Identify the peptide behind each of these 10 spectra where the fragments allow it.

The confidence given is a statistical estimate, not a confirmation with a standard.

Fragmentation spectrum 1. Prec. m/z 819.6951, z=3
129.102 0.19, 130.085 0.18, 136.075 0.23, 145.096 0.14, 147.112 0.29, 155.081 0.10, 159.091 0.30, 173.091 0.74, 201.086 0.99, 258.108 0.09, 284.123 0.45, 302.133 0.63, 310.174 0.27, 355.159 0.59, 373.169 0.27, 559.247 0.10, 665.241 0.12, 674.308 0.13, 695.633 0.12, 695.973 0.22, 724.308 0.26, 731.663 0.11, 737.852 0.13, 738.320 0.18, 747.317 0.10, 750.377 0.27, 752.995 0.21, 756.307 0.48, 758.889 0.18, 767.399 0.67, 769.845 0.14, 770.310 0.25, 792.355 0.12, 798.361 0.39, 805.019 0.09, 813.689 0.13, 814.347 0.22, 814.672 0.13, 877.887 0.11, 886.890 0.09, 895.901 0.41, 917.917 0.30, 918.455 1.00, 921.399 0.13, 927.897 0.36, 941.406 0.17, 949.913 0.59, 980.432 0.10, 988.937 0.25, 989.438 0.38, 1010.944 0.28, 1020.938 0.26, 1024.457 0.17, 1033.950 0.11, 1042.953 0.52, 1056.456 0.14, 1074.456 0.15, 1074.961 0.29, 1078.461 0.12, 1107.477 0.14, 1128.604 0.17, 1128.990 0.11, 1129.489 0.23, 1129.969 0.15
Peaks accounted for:
m/z 147.112: y1 +K
m/z 310.174: y2 +Y
m/z 750.377: y6
m/z 918.455: y8 +PA
m/z 1128.604: y10 +PL
m/z 877.887: y16²⁺
m/z 921.399: y17²⁺ +S
m/z 949.913: y18²⁺ +G
m/z 1042.953: y19²⁺ +W
m/z 1078.461: y20²⁺ +A
m/z 1128.990: y21²⁺ +T
m/z 752.995: y21³⁺
m/z 201.086: b2 +AE
m/z 302.133: b3 +T
m/z 373.169: b4 +A
m/z 559.247: b5 +W
m/z 129.102: y1-H2O
m/z 130.085: y1-NH3
m/z 917.917: y18-CH4SO²⁺
m/z 941.406: y18-NH3²⁺
m/z 1010.944: y19-CH4SO²⁺
m/z 1033.950: y19-H2O²⁺
m/z 284.123: b3-H2O
m/z 355.159: b4-H2O
m/z 173.091: a2
m/z 798.361: prec-CH4SO³⁺
m/z 813.689: prec-H2O³⁺
m/z 136.075: imm(Y)
m/z 159.091: imm(W)
m/z 1129.489: y21²⁺ iso1
First choice: AETAWGSGDATPM[+15.9949]PLPAPTNQYK + a calcium ion in place of two protons (+37.947 Da) (site open) (85%)
Protein match: Guanyl-specific ribonuclease pgl-1 (pgl-1, Q9TZQ3); Organism: Caenorhabditis elegans

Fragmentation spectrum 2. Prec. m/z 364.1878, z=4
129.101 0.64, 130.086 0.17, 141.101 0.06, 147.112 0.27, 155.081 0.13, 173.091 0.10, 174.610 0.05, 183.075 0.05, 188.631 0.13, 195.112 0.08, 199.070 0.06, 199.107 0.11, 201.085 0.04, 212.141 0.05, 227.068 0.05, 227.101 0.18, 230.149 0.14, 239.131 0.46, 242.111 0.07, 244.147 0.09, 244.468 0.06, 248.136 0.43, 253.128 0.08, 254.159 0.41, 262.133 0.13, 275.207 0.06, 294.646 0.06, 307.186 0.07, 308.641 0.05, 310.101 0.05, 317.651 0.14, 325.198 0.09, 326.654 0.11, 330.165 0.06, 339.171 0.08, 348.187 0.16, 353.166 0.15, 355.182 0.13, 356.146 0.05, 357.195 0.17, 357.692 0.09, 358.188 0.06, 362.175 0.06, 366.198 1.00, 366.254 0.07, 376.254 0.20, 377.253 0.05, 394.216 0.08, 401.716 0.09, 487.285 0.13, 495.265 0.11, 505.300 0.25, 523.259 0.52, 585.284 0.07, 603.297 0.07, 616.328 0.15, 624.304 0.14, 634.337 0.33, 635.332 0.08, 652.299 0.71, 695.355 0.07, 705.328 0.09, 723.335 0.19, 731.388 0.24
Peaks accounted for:
m/z 147.112: y1 +K
m/z 275.207: y2 +K
m/z 376.254: y3 +T
m/z 188.631: y3²⁺
m/z 505.300: y4 +E
m/z 634.337: y5 +E
m/z 731.388: y6 +P
m/z 366.198: y6²⁺
m/z 244.468: y6³⁺
m/z 401.716: y7²⁺ +A
m/z 254.159: b2 +RP
m/z 325.198: b3 +A
m/z 394.216: b4 +S[-18.0106]
m/z 523.259: b5 +E
m/z 262.133: b5²⁺
m/z 652.299: b6 +E
m/z 326.654: b6²⁺
m/z 723.335: b7 +A
m/z 362.175: b7²⁺
m/z 129.101: y1-H2O
m/z 130.086: y1-NH3
m/z 487.285: y4-H2O
m/z 244.147: y4-H2O²⁺
m/z 616.328: y5-H2O
m/z 357.195: y6-H2O²⁺
m/z 307.186: b3-H2O
m/z 253.128: b5-H2O²⁺
m/z 317.651: b6-H2O²⁺
m/z 705.328: b7-H2O
m/z 353.166: b7-H2O²⁺
m/z 495.265: a5
m/z 624.304: a6
m/z 173.091: int EA-CO
m/z 183.075: int EA-H2O
m/z 199.070: int S[-18.0106]E
m/z 199.107: int PE-CO
m/z 201.085: int EA
m/z 227.101: int PE
m/z 230.149: int TK
m/z 585.284: int PEETK
First choice: RPAS[-18.0106]EEAPEETKK (60%) or RPASE[-18.0106]EAPEETKK (25%)
The fragments leave the site open.
Protein match: Tetratricopeptide SHNi-TPR domain-containing protein (nasp-2, O17687); Organism: Caenorhabditis elegans

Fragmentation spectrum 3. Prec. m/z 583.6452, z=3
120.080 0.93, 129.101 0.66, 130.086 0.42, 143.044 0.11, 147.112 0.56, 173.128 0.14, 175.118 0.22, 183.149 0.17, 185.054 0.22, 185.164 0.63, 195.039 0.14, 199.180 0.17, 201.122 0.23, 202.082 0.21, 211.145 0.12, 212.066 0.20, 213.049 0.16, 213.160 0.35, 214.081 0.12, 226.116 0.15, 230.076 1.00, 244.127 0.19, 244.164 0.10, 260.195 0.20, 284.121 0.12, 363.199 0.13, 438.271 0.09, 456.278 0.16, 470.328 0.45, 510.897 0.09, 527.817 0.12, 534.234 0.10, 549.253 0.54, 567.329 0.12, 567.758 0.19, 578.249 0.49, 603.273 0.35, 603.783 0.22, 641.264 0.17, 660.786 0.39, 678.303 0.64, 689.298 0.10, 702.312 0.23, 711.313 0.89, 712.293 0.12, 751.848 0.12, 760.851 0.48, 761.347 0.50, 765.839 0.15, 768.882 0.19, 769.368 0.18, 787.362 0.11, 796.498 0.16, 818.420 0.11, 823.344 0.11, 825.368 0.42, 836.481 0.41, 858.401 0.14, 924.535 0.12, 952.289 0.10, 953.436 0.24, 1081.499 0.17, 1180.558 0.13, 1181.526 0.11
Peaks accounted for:
m/z 175.118: y1 +R
m/z 363.199: y3 +ST
m/z 549.253: y5 +S[+27.9949]A
m/z 678.303: y6 +E
m/z 825.368: y7 +F
m/z 953.436: y8 +Q
m/z 1081.499: y9 +Q
m/z 1180.558: y10 +V
m/z 768.882: y13²⁺ +DKL
m/z 818.420: y14²⁺ +V
m/z 213.160: b2 +IV
m/z 456.278: b4 +DK
m/z 796.498: b7 +LVQ
m/z 924.535: b8 +Q
m/z 438.271: b4-H2O
m/z 185.164: a2
m/z 120.080: imm(F)
First choice: IVDKLVQQFES[+27.9949]ASTR (80%)

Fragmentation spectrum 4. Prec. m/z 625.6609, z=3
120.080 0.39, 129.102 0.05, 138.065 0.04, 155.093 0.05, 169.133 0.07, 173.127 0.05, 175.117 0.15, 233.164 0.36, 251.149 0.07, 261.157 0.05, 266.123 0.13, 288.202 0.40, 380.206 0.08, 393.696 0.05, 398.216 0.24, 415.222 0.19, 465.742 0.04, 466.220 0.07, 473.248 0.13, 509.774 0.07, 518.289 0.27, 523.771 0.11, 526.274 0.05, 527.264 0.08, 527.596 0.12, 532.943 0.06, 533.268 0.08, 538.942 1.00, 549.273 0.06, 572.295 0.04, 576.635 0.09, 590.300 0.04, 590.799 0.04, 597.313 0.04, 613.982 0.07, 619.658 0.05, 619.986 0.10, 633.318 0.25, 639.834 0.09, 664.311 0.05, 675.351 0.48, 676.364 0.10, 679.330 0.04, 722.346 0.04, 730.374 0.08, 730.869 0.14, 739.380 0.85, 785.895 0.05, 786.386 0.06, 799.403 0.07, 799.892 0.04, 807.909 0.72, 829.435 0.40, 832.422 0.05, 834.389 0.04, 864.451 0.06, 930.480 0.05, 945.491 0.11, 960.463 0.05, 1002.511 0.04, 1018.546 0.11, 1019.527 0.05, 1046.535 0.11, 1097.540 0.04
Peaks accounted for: -
First choice: no peptide assigned

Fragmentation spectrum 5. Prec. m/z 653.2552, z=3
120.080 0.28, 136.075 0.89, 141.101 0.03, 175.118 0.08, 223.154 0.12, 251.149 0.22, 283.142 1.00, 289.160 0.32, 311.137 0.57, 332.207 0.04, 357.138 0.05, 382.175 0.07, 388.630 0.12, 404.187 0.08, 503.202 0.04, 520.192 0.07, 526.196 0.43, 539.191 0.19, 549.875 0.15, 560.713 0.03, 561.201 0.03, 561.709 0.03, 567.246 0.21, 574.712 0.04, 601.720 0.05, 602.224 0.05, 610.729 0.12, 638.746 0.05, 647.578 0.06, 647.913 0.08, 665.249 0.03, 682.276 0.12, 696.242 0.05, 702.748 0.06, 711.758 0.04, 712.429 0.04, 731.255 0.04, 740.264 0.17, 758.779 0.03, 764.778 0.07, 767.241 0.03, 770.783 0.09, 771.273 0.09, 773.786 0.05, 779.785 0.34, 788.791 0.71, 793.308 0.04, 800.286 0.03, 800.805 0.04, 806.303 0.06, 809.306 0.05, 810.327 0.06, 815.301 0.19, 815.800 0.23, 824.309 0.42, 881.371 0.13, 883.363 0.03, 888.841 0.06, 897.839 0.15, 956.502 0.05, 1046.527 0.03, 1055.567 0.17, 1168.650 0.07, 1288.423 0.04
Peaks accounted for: -
First choice: unknown

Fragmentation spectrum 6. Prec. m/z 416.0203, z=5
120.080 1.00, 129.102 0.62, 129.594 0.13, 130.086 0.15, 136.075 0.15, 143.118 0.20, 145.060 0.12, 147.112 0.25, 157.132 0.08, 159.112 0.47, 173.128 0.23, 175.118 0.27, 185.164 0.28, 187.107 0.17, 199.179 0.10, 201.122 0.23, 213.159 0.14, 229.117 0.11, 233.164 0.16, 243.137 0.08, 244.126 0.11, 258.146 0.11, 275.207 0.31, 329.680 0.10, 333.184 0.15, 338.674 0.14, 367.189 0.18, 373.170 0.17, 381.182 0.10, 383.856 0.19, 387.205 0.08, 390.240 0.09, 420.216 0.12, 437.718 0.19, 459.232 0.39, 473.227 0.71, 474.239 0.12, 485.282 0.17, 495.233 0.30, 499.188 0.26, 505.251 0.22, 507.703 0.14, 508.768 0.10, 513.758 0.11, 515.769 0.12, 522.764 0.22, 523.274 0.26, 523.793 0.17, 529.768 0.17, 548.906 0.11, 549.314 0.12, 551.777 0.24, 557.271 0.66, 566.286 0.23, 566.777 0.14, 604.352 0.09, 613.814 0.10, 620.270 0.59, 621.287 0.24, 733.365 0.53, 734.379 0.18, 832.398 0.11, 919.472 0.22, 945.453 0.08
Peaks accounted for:
m/z 147.112: y1 +K
m/z 275.207: y2 +K
m/z 390.240: y3 +D
m/z 733.365: y6 +IDD
m/z 367.189: y6²⁺
m/z 919.472: y8 +SV
m/z 201.122: b2 +LS
m/z 258.146: b3 +G
m/z 387.205: b8²⁺
m/z 945.453: b9 +D[+57.0215]
m/z 473.227: b9²⁺
m/z 529.768: b10²⁺ +L
m/z 129.102: y1-H2O
m/z 130.086: y1-NH3
m/z 129.594: y2-NH3²⁺
m/z 187.107: y3-NH3²⁺
m/z 244.126: y4-H2O²⁺
m/z 613.814: b12-H2O²⁺
m/z 173.128: a2
First choice: LSGLGHAHD[+57.0215]LVSVIDDDKK (55%) or LSGLGHAH[+57.0215]DLVSVIDDDKK (10%) or LSGLGH[+57.0215]AHDLVSVIDDDKK (5%)
The fragments leave the site open.

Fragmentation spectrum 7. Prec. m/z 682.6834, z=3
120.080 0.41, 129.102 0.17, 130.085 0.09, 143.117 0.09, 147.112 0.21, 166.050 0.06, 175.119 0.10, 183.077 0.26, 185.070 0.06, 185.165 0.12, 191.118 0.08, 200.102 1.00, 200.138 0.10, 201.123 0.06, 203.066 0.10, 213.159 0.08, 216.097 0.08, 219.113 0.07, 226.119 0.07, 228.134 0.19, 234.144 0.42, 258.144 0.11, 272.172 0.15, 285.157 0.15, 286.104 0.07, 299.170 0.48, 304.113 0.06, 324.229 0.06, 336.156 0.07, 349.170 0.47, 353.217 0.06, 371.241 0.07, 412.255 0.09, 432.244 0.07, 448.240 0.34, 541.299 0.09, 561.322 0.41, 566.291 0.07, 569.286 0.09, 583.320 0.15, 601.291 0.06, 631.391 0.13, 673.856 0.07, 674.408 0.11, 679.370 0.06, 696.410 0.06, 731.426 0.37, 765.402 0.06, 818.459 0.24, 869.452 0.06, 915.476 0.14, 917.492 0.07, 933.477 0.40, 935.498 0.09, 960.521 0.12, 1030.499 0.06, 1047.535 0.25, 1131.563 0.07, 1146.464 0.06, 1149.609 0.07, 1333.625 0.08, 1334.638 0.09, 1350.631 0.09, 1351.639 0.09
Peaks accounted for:
m/z 147.112: y1 +K
m/z 234.144: y2 +S
m/z 349.170: y3 +D
m/z 448.240: y4 +V
m/z 561.322: y5 +L
m/z 674.408: y6 +L
m/z 731.426: y7 +G
m/z 818.459: y8 +S
m/z 933.477: y9 +S[+27.9949]
m/z 1047.535: y10 +N
m/z 1350.631: y13 +SDT
m/z 200.102: b2 +AQ
m/z 299.170: b3 +V
m/z 412.255: b4 +L
m/z 583.320: b6 +NG
m/z 129.102: y1-H2O
m/z 130.085: y1-NH3
m/z 915.476: y9-H2O
m/z 1030.499: y10-NH3
m/z 183.077: b2-NH3
m/z 566.291: b6-NH3
m/z 679.370: b7-NH3
m/z 185.165: int VL-CO
m/z 200.138: int QV-CO
m/z 201.123: int LS
m/z 203.066: int SD
m/z 213.159: int VL
m/z 216.097: int TN
m/z 228.134: int QV
m/z 258.144: int GLS
m/z 285.157: int LNG
m/z 286.104: int SDT-H2O
m/z 304.113: int SDT
m/z 1351.639: y13 iso1
First choice: AQVLNGLSDTNS[+27.9949]SGLLVDSK (90%)
Precursor mass error: +0.3 ppm; Bond coverage: 15 of 19; Protein match: Guanyl-specific ribonuclease pgl-1 (pgl-1, Q9TZQ3); Organism: Caenorhabditis elegans; Residues the ladder does not order: A1-Q2, N5-G6, S8-T10

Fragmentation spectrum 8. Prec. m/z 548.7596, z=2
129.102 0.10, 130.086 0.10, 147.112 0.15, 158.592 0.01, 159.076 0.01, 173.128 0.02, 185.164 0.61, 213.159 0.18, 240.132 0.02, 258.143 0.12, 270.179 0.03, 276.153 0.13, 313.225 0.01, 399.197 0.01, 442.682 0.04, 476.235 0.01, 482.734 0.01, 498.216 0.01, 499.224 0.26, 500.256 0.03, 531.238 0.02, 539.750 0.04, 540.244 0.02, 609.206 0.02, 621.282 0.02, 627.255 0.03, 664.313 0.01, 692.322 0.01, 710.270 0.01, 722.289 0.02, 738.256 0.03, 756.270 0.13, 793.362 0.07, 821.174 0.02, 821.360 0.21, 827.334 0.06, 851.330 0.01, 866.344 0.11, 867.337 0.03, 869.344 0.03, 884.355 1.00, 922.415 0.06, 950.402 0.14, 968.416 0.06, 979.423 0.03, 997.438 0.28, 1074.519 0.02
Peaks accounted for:
m/z 147.112: y1 +K
m/z 276.153: y2 +E
m/z 476.235: y4 +AE
m/z 627.255: y5 +E[+21.9819]
m/z 827.334: y7 +AE
m/z 884.355: y8 +G
m/z 442.682: y8²⁺
m/z 997.438: y9 +L
m/z 499.224: y9²⁺
m/z 213.159: b2 +VL
m/z 270.179: b3 +G
m/z 621.282: b6 +AEE[+21.9819]
m/z 692.322: b7 +A
m/z 821.360: b8 +E
m/z 950.402: b9 +E
m/z 129.102: y1-H2O
m/z 130.086: y1-NH3
m/z 258.143: y2-H2O
m/z 866.344: y8-H2O
m/z 867.337: y8-NH3
m/z 979.423: y9-H2O
m/z 185.164: a2
m/z 793.362: a8
m/z 539.750: prec-H2O²⁺
m/z 540.244: prec-NH3²⁺
First choice: VLGAEEAEEK, carrying a sodium ion in place of a proton (+21.982 Da) at an undetermined site (90%)
Protein match: Guanyl-specific ribonuclease pgl-3 (pgl-3, G5EBV6); Organism: Caenorhabditis elegans

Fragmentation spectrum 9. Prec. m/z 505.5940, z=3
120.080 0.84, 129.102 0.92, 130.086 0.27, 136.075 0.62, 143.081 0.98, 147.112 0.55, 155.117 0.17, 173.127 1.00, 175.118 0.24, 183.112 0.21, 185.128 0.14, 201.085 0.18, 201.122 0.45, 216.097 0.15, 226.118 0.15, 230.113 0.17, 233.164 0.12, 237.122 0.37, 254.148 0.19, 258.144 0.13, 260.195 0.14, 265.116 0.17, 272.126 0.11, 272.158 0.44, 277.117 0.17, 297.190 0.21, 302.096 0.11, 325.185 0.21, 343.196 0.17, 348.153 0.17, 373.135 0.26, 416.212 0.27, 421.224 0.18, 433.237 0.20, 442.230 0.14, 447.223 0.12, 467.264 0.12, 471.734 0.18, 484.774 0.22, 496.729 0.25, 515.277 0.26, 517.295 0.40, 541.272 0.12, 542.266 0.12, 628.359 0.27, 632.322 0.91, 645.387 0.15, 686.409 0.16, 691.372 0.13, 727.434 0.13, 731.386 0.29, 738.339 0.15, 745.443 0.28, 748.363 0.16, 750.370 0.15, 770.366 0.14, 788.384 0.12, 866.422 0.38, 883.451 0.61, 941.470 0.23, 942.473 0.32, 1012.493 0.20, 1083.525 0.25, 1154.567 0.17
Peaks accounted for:
m/z 147.112: y1 +K
m/z 260.195: y2 +I
m/z 517.295: y5 +GEA
m/z 632.322: y6 +D
m/z 731.386: y7 +V
m/z 143.081: b2 +AA
m/z 230.113: b3 +S
m/z 343.196: b4 +L
m/z 883.451: b10
m/z 129.102: y1-H2O
m/z 130.086: y1-NH3
m/z 442.230: y9-H2O²⁺
m/z 1012.493: y10-H2O
m/z 1083.525: y11-H2O
m/z 542.266: y11-H2O²⁺
m/z 1154.567: y12-H2O
m/z 325.185: b4-H2O
m/z 254.148: int ASL-H2O
m/z 272.158: int ASL
m/z 302.096: int DGE
m/z 373.135: int DGEA
First choice: AASLAAEST[-18.0106]VDGEAIK (40%) or AASLAAE[-18.0106]STVDGEAIK (25%) or AASLAAES[-18.0106]TVDGEAIK (25%)
The fragments leave the site open.
Protein match: Tetratricopeptide SHNi-TPR domain-containing protein (nasp-2, O17687); Organism: Caenorhabditis elegans

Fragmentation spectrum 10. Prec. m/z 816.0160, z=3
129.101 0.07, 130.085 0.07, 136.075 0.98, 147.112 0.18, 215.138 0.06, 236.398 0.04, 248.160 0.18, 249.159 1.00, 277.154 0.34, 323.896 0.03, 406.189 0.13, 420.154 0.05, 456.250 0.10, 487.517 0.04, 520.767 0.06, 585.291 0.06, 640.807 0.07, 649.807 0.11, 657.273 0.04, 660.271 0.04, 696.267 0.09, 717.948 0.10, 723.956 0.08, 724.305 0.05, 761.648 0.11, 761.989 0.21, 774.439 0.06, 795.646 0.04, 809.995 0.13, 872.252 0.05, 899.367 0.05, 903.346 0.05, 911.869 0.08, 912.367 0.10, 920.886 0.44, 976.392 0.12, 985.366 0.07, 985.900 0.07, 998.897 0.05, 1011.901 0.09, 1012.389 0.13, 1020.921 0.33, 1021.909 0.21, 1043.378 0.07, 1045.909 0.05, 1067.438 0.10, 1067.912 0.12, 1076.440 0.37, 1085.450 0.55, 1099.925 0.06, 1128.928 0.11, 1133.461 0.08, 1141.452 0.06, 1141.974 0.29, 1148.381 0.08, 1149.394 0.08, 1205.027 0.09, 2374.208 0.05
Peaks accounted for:
m/z 147.112: y1 +K
m/z 248.160: y2 +T
m/z 774.439: y6
m/z 456.250: y7²⁺ +H
m/z 520.767: y8²⁺ +E
m/z 585.291: y9²⁺ +E
m/z 649.807: y10²⁺ +E
m/z 920.886: y14²⁺
m/z 1020.921: y16²⁺ +AE
m/z 1085.450: y17²⁺ +E
m/z 1141.974: y18²⁺ +L
m/z 277.154: b2 +YL
m/z 406.189: b3 +E
m/z 1148.381: b9
m/z 1043.378: b16²⁺
m/z 1099.925: b17²⁺ +I
m/z 129.101: y1-H2O
m/z 130.085: y1-NH3
m/z 640.807: y10-H2O²⁺
m/z 911.869: y14-H2O²⁺
m/z 912.367: y14-NH3²⁺
m/z 976.392: y15-H2O²⁺
m/z 1011.901: y16-H2O²⁺
m/z 1012.389: y16-NH3²⁺
m/z 1076.440: y17-H2O²⁺
m/z 1133.461: y18-NH3²⁺
m/z 1141.452: b18-H2O²⁺
m/z 249.159: a2
m/z 809.995: prec-H2O³⁺
m/z 215.138: int IT
m/z 136.075: imm(Y)
m/z 1149.394: b9 iso1
First choice: YLEAEPEYDEEEHREQITK plus a calcium ion in place of two protons (+37.947 Da), site not determined (90%)
Protein match: Vitellogenin-6 (vit-6, P18948); Organism: Caenorhabditis elegans

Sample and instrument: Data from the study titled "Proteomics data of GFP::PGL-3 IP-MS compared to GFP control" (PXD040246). The material is from Caenorhabditis elegans. Embryo extracts incubated with GFP-Trap beads, washed, boiled in SDS buffer, SDS-PAGE and in-gel digestion; nanoLC (C18, 73-min gradient) on Orbitrap Exploris 480 with FAIMS Pro (CV -45/-65), DDA, label-free quantification. Sample details: material: embryos; treatment: heat stress (26 °C); extract: GFP-Trap immunoprecipitation. Proteins were subjected to digestion with trypsin. Spectra were acquired by HCD fragmentation; the instrument was Orbitrap Exploris 480.